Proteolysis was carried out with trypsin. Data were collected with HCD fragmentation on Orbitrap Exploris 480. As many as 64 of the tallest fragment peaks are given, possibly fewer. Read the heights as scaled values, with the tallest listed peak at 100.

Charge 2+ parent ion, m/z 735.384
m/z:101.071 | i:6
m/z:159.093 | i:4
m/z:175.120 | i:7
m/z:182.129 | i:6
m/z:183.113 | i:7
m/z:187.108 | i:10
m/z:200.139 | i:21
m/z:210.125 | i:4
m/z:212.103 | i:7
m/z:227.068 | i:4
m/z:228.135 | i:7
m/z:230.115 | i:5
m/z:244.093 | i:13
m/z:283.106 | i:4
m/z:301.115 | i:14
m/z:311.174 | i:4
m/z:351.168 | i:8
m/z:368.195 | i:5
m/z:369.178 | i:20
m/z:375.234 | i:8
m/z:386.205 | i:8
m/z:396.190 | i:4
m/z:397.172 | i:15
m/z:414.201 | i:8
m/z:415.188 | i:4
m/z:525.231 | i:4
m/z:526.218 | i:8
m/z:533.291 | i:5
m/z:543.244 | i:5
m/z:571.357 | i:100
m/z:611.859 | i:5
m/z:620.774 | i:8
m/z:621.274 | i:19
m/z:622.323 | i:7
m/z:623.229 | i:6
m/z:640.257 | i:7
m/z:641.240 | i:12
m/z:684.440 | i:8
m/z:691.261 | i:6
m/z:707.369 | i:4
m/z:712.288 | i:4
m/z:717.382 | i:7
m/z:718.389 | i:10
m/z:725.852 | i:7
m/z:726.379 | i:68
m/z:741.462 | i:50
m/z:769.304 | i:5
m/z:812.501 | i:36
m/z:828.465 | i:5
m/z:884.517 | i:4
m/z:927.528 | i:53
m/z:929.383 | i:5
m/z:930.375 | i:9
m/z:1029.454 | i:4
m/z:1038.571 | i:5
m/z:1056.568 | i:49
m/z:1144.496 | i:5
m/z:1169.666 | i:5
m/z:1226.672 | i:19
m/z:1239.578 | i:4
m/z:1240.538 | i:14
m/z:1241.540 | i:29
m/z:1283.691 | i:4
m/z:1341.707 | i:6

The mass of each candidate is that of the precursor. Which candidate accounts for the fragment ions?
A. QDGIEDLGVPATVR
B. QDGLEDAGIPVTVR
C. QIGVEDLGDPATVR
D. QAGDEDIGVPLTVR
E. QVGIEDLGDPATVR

Best fit: B

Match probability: 99%
Peak annotations:
571.357  y5
726.379  precursor-18^2
927.528  y9
741.462  y7
1056.568  y10
812.501  y8
1226.672  y12
397.172  b4-17
301.115  b3
244.093  b2
641.240  b6-17
375.234  y3
386.205  a4
526.218  b5-17
684.440  y6
414.201  b4
640.257  b6-18
175.120  y1
1341.707  y13
101.071  a1
1038.571  y10-18
543.244  b5
769.304  b8-17
1169.666  y11
712.288  b7-17
227.068  b2-17
396.190  b4-18
525.231  b5-18
283.106  b3-18